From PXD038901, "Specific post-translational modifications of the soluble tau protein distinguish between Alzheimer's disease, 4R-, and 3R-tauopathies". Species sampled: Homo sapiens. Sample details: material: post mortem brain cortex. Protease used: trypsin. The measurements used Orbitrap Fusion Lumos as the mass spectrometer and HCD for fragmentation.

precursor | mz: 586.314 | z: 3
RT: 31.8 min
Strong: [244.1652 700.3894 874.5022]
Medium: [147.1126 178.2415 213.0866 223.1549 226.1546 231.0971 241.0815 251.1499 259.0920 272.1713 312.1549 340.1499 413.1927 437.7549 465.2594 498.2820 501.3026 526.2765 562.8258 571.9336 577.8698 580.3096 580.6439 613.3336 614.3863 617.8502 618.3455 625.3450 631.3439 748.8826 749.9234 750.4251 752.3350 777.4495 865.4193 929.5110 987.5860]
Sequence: EEVFQHIPYIKEPK
Confidence in the match: 99%
Alternatives: none close
Modified residues: none | Matched intensity: 78% | Backbone bonds with an ion: 10 of 13 | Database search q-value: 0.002 | From protein: Isoleucine--tRNA ligase, mitochondrial (IARS2, Q9NSE4) | Residues: 843-856
Fragment annotation: 147.11 = y1 | 244.17 = y2 | 501.30 = y4 | 614.39 = y5 | 777.45 = y6 | 874.50 = y7 | 437.75 = y7++ | 987.59 = y8 | 562.83 = y9++ | 700.39 = y11++ | 749.92 = y12++ | 259.09 = b2 | 226.15 = y2-H2O | 617.85 = y10-H2O++ | 618.35 = y10-NH3++ | 241.08 = b2-H2O | 340.15 = b3-H2O | 752.34 = b6-H2O | 865.42 = b7-H2O | 231.10 = a2 | 580.31 = precursor-H2O+++ | 223.15 = int(HI-CO) | 251.15 = int(HI) | 413.19 = int(FQH) | 526.28 = int(FQHI) | 631.34 = int(PYIKE) | 580.64 = precursor-H2O+++ 13C | 750.43 = y12++ 13C